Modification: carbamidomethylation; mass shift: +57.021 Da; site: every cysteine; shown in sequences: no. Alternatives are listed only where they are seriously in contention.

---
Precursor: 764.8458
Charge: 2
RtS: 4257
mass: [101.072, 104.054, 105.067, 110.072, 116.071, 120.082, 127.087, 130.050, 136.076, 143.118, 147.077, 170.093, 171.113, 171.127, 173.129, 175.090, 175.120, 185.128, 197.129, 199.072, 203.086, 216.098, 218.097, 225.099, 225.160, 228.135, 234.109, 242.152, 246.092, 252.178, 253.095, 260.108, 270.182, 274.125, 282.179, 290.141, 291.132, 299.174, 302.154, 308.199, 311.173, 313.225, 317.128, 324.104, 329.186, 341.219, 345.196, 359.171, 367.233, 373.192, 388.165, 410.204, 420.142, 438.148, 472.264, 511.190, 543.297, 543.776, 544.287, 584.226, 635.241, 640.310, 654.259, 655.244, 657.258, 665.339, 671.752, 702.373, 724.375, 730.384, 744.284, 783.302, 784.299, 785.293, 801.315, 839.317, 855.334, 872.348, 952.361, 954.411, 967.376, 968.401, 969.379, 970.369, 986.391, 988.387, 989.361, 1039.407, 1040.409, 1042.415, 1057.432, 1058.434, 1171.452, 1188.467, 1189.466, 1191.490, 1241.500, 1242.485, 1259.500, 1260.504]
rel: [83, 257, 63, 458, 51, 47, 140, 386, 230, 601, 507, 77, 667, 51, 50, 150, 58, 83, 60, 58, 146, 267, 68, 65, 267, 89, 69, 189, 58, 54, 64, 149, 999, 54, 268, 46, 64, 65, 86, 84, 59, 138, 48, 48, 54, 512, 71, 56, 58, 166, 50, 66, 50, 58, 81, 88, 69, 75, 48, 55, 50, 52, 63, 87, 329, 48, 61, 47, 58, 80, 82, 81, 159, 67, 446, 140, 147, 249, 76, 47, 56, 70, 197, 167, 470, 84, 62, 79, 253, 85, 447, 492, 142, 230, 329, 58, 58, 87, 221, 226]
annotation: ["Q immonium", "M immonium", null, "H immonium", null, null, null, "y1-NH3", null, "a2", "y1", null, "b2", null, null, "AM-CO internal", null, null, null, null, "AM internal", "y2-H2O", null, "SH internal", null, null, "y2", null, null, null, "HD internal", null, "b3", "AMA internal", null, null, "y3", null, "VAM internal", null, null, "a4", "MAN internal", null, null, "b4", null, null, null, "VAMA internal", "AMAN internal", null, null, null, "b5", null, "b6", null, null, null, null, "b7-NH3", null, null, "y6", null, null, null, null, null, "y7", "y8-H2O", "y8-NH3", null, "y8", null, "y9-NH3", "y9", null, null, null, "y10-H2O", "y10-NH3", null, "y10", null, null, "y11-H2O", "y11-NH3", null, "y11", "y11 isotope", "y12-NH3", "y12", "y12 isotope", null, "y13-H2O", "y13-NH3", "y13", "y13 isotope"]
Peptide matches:
#1 GLVAMANAGSHDNGSQ, secure, 99%
Modifications: none
Formula: C60H97N21O24S
Precursor mass error: +2.3 ppm
Cleavages seen: 12 of 15
Order taken from the database: G1-L2, H11-N13

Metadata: The sample was sourced from Homo sapiens. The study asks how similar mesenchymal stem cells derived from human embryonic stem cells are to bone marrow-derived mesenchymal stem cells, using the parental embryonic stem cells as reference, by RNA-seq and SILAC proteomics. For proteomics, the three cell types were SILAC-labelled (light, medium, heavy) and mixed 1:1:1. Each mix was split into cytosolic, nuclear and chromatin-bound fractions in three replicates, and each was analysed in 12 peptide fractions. Sample conditions: material: cultured cells; method: SILAC triplex (light, medium, heavy), Q Exactive HCD DDA; mixed cell types: embryonic stem cells, embryonic stem cell-derived MSC, bone marrow-derived MSC; extract: chromatin-bound protein fraction; fraction: 4. Dissociation method: HCD.